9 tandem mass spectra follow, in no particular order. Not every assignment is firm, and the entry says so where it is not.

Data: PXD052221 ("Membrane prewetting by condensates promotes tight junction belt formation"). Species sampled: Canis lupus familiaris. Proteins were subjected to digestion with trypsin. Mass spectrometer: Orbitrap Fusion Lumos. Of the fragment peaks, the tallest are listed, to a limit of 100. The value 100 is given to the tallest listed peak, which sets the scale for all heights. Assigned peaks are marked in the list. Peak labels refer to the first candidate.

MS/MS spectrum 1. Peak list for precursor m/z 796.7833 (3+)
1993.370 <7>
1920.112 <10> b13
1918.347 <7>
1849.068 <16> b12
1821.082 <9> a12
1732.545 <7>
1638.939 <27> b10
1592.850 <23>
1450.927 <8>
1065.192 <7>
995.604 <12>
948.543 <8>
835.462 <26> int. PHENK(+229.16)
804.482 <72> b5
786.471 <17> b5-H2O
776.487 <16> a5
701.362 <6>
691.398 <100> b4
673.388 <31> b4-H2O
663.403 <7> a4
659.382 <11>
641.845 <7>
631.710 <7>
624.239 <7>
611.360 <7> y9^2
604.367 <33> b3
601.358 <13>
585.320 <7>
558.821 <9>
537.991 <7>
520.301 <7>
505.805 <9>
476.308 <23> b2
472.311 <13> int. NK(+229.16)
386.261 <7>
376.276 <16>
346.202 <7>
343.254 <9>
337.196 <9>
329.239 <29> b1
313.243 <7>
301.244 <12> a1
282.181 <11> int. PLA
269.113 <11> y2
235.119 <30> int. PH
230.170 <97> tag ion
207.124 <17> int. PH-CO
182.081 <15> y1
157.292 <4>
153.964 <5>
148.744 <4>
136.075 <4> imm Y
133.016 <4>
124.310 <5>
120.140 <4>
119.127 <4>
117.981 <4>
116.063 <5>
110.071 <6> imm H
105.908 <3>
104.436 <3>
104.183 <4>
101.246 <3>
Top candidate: (+229.16)-VFQSLPHENK(+229.16)PLALSSY
Posterior probability: 99%
Other possibilities: none found
Precursor mass error: +1.1 ppm
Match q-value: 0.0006
Protein match: Cystatin B (CSTB, A0A8C0PP51)
Order not fixed by the main ion series: P6-E8, N9-K10, P11-L12, L14-S15

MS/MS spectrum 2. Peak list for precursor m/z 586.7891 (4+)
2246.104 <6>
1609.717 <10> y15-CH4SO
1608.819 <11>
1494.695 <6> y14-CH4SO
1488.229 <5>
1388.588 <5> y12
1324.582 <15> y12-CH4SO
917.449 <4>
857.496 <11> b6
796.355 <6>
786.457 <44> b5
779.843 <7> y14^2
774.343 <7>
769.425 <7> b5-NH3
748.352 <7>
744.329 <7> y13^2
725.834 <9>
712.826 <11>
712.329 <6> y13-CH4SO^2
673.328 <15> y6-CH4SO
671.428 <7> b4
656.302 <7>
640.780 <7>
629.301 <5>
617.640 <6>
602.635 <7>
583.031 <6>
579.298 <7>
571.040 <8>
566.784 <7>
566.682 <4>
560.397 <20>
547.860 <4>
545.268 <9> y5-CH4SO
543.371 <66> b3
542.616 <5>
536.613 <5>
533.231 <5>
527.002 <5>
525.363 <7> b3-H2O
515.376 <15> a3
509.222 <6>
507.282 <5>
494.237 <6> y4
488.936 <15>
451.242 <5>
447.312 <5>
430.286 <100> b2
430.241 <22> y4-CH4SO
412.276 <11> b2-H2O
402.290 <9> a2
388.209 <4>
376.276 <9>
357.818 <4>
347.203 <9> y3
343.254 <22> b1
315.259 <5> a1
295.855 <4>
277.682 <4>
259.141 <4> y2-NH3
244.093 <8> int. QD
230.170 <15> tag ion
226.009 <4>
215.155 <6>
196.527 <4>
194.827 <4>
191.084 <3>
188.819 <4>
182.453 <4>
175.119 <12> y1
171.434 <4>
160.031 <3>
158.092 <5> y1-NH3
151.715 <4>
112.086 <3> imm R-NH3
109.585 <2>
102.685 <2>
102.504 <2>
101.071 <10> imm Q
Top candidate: (+229.16)-LSLQDAVSQGLIDQDM(+15.99)ATR with a calcium ion in place of two protons (+37.947 Da) (unlocalised)
Posterior probability: 90%
Other possibilities: none found
Protein match: Desmoplakin (DSP, A0A8I3P212)

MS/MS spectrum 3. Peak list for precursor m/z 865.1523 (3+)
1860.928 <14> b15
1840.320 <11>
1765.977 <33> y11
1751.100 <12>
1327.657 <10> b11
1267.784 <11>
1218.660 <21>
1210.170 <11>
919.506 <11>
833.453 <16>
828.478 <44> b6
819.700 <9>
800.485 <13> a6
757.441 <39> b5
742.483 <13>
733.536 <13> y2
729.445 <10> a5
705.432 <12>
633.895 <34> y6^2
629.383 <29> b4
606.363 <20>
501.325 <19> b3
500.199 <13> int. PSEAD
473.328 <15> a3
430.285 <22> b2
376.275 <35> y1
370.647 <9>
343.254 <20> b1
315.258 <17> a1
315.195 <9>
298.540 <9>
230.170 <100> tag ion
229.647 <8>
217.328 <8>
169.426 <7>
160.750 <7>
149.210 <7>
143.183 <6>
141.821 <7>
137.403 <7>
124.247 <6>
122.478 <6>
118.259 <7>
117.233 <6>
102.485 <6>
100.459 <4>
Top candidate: (+229.16)-ISAQQAPSEADLEQYK(+229.16)K(+229.16)
Posterior probability: 99%
Other possibilities: none found
Precursor mass error: -0.7 ppm
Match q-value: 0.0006
Order not fixed by the main ion series: P7-D11, L12-Y15

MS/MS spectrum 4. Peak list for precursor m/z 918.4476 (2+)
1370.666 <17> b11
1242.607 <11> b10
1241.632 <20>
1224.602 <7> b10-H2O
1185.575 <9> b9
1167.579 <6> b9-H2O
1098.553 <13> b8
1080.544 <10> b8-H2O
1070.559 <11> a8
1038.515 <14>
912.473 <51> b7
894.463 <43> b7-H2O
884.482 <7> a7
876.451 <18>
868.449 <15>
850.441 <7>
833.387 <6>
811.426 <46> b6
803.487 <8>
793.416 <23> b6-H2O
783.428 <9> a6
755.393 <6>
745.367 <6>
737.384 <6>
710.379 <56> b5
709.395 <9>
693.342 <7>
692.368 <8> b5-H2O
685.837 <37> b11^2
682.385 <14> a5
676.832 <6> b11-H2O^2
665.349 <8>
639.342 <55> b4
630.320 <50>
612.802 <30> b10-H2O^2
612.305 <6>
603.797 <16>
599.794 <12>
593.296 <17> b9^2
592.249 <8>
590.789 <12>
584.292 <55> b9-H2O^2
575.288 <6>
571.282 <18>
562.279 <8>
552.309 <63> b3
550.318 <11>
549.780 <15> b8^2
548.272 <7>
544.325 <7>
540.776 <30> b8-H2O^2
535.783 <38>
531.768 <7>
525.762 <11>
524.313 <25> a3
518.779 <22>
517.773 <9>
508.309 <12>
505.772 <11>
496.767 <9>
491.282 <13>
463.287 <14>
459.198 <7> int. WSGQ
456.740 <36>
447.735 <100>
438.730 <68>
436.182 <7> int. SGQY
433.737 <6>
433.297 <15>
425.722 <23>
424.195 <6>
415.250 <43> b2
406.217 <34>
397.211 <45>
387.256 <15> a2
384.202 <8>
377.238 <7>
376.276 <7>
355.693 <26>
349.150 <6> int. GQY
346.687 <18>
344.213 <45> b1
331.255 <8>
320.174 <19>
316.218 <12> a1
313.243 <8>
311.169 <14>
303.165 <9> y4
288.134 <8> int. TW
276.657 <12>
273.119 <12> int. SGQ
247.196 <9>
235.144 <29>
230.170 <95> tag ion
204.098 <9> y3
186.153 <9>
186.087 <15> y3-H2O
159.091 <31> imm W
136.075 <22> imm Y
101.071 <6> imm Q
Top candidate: (+229.16)-NAHSATTWSGQYVGGA
Posterior probability: 99%
Other possibilities: none found
Precursor mass error: +0.3 ppm
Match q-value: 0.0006
Protein match: Streptavidin (P22629)
Order not fixed by the main ion series: G14-A16

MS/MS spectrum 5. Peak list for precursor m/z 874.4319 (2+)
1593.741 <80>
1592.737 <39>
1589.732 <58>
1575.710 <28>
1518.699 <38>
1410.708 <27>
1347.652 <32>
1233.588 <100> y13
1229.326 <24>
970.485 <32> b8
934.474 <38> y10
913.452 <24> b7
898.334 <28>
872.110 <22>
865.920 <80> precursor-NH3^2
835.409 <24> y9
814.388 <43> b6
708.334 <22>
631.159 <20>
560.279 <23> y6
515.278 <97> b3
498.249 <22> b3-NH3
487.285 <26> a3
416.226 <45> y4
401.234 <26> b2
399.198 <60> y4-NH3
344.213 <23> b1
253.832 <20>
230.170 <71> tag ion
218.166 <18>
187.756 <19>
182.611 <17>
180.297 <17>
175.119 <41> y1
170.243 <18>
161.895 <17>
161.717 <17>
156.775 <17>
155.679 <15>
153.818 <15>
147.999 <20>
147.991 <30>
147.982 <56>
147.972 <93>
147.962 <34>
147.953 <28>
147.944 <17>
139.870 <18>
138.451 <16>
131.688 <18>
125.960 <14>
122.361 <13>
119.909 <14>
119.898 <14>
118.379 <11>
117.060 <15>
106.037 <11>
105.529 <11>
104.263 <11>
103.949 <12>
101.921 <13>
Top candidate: (+229.16)-NGNP(+15.99)GEVGFAGSP(+15.99)GAR
Posterior probability: 70%
Other possibilities: none found

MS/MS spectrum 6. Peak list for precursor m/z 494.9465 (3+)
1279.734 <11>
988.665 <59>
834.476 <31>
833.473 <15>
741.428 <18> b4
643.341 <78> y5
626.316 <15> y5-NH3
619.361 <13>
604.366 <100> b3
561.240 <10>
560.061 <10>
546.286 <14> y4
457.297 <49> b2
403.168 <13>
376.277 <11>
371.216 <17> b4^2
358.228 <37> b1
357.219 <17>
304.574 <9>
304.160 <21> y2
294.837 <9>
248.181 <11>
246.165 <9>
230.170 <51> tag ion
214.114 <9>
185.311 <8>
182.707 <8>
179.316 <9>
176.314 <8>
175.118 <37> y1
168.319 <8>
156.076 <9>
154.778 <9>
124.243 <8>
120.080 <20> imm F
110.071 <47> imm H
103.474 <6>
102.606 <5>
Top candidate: (+229.16)-QVFHVPLEER
Posterior probability: 99%
Other possibilities: none found
Precursor mass error: -1.1 ppm
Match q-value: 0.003
Protein match: Vigilin (HDLBP, A0A8C0PXU6)
Order not fixed by the main ion series: L7-E8

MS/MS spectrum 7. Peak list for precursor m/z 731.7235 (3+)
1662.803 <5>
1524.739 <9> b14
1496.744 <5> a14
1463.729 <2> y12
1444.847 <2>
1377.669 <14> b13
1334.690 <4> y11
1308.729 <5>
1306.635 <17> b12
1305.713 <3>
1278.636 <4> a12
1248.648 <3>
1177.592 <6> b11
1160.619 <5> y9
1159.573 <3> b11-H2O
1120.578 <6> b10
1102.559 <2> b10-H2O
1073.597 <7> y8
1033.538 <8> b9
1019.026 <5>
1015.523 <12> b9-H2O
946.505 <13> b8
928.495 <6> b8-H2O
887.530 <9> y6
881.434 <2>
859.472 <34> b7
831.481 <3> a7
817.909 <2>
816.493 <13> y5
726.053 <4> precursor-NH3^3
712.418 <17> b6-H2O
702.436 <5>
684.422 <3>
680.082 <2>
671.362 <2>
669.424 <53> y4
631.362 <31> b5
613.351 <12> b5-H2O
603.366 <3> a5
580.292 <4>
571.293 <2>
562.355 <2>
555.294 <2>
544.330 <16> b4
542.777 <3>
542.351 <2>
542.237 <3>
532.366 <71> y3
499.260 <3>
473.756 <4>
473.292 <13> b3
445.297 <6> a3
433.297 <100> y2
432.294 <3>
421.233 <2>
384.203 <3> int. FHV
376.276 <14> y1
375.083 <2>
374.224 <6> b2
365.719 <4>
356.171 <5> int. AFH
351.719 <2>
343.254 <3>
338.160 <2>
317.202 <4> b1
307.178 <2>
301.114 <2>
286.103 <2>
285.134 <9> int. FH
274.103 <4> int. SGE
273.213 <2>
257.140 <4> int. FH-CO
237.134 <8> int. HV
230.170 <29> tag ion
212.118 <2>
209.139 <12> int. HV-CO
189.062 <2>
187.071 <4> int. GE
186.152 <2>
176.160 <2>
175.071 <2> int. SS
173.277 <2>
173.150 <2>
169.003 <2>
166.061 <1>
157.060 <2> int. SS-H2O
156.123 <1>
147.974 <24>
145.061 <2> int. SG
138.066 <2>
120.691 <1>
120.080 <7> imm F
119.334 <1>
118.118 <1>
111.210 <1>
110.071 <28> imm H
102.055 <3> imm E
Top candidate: (+229.16)-SGVASVESSSGEAFHVGK(+229.16)
Posterior probability: 99%
Other possibilities: none found
Precursor mass error: +0.3 ppm
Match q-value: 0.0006
Protein match: Alpha-2-HS-glycoprotein (AHSG, P12763)
Order not fixed by the main ion series: none

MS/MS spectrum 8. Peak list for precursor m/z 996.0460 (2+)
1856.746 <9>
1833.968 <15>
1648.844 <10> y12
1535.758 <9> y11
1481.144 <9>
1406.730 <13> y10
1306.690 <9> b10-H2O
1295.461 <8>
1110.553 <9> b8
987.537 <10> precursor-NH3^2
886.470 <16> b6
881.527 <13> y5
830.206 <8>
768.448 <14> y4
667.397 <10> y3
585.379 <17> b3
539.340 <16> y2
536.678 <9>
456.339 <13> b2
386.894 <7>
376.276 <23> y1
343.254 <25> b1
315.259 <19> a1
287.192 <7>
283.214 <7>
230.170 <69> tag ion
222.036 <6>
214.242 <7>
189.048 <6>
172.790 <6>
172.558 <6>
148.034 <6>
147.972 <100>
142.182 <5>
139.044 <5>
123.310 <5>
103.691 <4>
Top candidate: (+229.16)-LLEGEDAH(+15.99)LTQYK(+229.16)
Posterior probability: 75%
Other possibilities: none found

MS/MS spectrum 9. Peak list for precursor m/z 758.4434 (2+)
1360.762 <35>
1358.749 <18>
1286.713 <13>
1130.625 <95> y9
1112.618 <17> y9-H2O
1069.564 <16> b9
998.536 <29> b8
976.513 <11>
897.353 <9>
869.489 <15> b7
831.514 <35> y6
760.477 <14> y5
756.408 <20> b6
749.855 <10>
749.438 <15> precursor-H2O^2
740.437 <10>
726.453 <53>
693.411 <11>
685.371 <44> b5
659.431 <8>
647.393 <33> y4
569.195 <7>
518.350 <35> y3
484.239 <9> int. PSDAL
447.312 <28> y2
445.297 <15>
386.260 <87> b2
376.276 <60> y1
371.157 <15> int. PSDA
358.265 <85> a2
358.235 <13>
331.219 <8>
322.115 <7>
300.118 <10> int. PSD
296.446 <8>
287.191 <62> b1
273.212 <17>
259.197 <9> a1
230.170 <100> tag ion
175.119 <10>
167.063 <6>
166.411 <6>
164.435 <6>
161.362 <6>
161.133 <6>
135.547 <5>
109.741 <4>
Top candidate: (+229.16)-GVPSDALEAAK(+229.16)
Posterior probability: 99%
Other possibilities: none found
Precursor mass error: +0.8 ppm
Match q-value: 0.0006
Protein match: Nucleosome assembly protein 1 like 4 (NAP1L4, A0A8C0QBM9)
Order not fixed by the main ion series: P3-D5